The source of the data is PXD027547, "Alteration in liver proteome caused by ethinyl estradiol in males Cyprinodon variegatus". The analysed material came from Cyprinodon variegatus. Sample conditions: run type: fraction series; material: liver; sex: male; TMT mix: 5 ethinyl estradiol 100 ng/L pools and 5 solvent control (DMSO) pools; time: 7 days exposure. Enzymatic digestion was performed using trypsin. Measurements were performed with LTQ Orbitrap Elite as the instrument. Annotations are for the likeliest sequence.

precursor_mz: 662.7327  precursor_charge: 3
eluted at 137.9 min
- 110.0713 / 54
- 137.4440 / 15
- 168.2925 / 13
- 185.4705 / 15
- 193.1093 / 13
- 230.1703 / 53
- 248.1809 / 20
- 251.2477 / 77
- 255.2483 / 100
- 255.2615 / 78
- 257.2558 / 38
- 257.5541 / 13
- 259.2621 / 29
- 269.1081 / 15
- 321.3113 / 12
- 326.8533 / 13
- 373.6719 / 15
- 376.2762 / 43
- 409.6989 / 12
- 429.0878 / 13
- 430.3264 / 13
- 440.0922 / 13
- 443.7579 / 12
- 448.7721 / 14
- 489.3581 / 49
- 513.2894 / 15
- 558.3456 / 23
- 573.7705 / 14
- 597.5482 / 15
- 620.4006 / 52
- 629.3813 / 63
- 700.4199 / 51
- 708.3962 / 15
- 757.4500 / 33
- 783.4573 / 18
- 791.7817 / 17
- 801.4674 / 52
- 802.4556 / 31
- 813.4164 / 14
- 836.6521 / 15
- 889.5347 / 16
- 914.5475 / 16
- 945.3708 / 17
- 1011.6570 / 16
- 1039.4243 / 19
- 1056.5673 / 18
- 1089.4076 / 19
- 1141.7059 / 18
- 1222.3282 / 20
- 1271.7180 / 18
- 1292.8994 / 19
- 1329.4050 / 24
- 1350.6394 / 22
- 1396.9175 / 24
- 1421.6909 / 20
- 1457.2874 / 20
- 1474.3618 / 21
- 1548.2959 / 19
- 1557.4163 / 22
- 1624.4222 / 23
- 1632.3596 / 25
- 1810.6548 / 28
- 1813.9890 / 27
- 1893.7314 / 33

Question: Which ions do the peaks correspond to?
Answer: 376.2762 [y(1)] | 489.3581 [y(2)] | 620.4006 [y(3)] | 558.3456 [b(4)] | 629.3813 [b(5)] | 700.4199 [b(6)] | 801.4674 [b(7)] | 914.5475 [b(8)] | 783.4573 [b(7)-H2O] | 110.0713 [imm. H] | 230.1703 [tag ion]

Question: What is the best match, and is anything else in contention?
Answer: (+229.16)-ASGLAATLTITHMLK(+229.16) 0.99

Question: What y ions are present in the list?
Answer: y1, y2 and y3.

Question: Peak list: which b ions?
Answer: b4, b5, b6, b7 and b8.

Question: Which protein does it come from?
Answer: Cystathionine gamma-lyase (A0A3Q2CUV2), residues 93 to 107.